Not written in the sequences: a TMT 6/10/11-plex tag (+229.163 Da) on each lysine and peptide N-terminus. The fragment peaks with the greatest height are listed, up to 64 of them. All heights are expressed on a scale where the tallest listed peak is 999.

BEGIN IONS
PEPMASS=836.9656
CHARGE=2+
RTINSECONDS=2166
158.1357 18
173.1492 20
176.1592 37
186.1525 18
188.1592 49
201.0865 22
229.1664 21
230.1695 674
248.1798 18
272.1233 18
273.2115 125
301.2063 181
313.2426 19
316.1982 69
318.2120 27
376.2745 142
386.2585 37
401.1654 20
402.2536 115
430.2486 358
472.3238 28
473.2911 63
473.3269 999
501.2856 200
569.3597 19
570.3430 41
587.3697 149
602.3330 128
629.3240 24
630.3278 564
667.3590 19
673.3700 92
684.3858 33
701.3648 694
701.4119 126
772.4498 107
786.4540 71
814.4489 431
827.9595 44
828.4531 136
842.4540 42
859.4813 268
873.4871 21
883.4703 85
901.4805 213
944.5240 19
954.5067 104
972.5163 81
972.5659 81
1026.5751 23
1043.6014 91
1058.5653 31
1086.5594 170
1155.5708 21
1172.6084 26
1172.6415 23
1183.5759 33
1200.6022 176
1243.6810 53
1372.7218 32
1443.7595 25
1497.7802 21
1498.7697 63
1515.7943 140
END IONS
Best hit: AEAEAISANNPK (firm, 99%)
Modified residues: only the fixed ones
Formula: C66[13C]8H123N17[15N]2O24
Explained intensity: 91%
Bonds covered: 11 of 11
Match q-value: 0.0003
Protein: Serpin 38F, isoform A (Spn38F, Q9VII7)
Fragment assignments: 201.09 is internal-EA; 230.17 is cleaved tag; 272.12 is internal-AEA; 273.21 is a1; 301.21 is b1; 376.27 is y1; 401.17 is internal-EAEA; 402.25 is a2; 430.25 is b2; 473.29 is a3; 473.33 is y2; 501.29 is b3; 569.36 is y3-H2O; 570.34 is y3-NH3; 587.37 is y3; 602.33 is a4; 630.33 is b4; 673.37 is a5; 684.39 is y4-NH3; 701.36 is b5; 701.41 is y4; 772.45 is y5; 786.45 is a6; 814.45 is b6; 827.96 is parent-H2O^2; 828.45 is parent-NH3^2; 842.45 is y6-NH3; 859.48 is y6; 873.49 is a7; 883.47 is b7-H2O; 901.48 is b7; 944.52 is a8; 954.51 is b8-H2O; 972.52 is b8; 972.57 is y7; 1026.58 is y8-NH3; 1043.60 is y8; 1058.57 is a9; 1086.56 is b9; 1172.61 is a10; 1172.64 is y9; 1183.58 is b10-NH3; 1200.60 is b10; 1243.68 is y10; 1372.72 is y11

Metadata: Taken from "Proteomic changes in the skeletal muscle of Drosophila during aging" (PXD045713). The sample was obtained from Drosophila melanogaster. Protein digestion was performed with trypsin. Spectra from Orbitrap Fusion, fragmentation method HCD.